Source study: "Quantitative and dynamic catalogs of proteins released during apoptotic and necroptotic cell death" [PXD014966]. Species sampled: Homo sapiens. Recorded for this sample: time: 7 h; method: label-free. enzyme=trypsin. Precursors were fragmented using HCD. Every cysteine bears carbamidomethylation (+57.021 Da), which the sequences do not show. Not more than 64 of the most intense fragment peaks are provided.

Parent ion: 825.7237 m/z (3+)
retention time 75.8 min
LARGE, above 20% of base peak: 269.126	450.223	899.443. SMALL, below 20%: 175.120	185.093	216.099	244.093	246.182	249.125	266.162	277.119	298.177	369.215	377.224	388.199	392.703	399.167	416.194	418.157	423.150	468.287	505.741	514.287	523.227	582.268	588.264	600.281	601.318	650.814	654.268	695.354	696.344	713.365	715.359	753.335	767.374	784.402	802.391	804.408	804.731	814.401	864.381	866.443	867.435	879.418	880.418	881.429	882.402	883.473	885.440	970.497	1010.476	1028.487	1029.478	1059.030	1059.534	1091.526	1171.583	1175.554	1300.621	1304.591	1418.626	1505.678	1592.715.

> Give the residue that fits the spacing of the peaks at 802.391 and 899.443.
The peaks are 97.052 apart, matching proline (P) with residue mass 97.053.

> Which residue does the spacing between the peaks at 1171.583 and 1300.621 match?
Between the peaks lies a gap of 129.038, matching glutamate (E), for which the residue mass is 129.043.

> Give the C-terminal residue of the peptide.
Lysine, symbol K.

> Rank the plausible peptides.
PGNFPSLAVSSNEFEPSNSHMVK (very strong, 99%)

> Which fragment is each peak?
[(185.093, "PS internal"), (216.099, "NE-CO internal"), (244.093, "NE internal"), (246.182, "y2"), (249.125, "EF-CO internal"), (269.126, "b3"), (277.119, "EF internal"), (298.177, "PSL internal"), (369.215, "PSLA internal"), (377.224, "y3"), (388.199, "a4"), (399.167, "b4-NH3"), (416.194, "b4"), (418.157, "SSNE internal"), (450.223, "y8(2+)"), (468.287, "PSLAV internal"), (505.741, "y9-H2O(2+)"), (514.287, "y4"), (523.227, "PSNSH internal"), (582.268, "b6-H2O"), (600.281, "b6"), (601.318, "y5"), (654.268, "PSNSHM internal"), (695.354, "b7-H2O"), (696.344, "b7-NH3"), (713.365, "b7"), (715.359, "y6"), (753.335, "y13(2+)"), (767.374, "b8-NH3"), (784.402, "b8"), (802.391, "y7"), (866.443, "b9-NH3"), (881.429, "y8-H2O"), (883.473, "b9"), (899.443, "y8"), (970.497, "b10"), (1010.476, "y9-H2O"), (1028.487, "y9"), (1171.583, "b12"), (1175.554, "y10"), (1300.621, "b13"), (1304.591, "y11"), (1418.626, "y12"), (1505.678, "y13"), (1592.715, "y14")]

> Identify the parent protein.
Polycomb protein SUZ12 (SUZ12, Q15022), residues 224 to 246.

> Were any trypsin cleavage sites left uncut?
None present.

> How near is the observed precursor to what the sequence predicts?
Expected m/z 825.7252; deviation -1.8 ppm.

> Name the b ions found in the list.
b3, b4, b6, b7, b8, b9, b10, b12 and b13.